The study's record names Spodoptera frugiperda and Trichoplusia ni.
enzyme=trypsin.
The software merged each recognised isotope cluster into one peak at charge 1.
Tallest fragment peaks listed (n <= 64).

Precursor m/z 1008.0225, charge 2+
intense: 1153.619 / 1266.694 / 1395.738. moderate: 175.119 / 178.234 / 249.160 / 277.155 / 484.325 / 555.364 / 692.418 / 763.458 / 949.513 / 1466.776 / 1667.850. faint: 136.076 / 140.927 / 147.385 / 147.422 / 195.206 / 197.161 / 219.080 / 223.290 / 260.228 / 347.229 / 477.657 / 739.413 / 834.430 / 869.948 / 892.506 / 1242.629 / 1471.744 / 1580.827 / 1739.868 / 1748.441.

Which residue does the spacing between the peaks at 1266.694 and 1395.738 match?
The match is glutamate (E): gap 129.044, residue mass 129.043.

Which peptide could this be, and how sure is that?
YLASNAELFNEAHAPIVR
Assignment confidence: very strong, 99%
Lower-ranked matches: -

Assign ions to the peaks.
136.076 Imm-Y | 175.119 y1 | 249.160 a2 | 277.155 b2 | 484.325 y4 | 555.364 y5 | 692.418 y6 | 763.458 y7 | 834.430 y15++ | 869.948 y16++ | 892.506 y8 | 1153.619 y10 | 1266.694 y11 | 1395.738 y12 | 1466.776 y13 | 1580.827 y14 | 1667.850 y15

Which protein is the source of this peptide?
Bromodomain and WD repeat-containing protein 3 (LOC113505718, A0A7E5WUW7, Trichoplusia ni), residues 1124 to 1141.